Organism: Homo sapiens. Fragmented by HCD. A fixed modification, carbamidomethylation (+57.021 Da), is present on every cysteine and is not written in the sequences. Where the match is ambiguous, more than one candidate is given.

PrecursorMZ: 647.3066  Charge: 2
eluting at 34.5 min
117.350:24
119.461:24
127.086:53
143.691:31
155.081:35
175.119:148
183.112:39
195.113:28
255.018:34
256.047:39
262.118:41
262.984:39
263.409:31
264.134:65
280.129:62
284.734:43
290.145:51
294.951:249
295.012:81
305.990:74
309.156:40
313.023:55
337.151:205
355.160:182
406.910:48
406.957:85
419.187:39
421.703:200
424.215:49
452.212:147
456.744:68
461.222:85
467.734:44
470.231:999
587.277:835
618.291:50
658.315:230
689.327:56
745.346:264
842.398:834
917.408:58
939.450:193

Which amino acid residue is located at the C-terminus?
Residue: arginine (R).

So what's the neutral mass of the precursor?
From (m/z − 1.00728) × 2 we get 1292.599 Da.

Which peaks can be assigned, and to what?
175.119,y1
290.145,y2
419.187,y3
587.277,y5
658.315,y6
745.346,y7
842.398,y8
421.703,y8²⁺
939.450,y9
470.231,y9²⁺
355.160,b4
452.212,b5
461.222,y9-H2O²⁺
280.129,b3-H2O
337.151,b4-H2O
618.291,b7-H2O
689.327,b8-H2O
183.112,a2
424.215,a5
127.086,int GP-CO
155.081,int GP
195.113,int PP

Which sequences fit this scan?
(pyro)-QVSGPPSAPAEDR (very high, 99%)

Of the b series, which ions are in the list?
b4 and b5.

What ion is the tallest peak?
For m/z 470.231, the assignment is y9²⁺: the last 9 residues (PPSAPAEDR), charge 2+.

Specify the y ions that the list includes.
y1, y2, y3, y5, y6, y7, y8 and y9.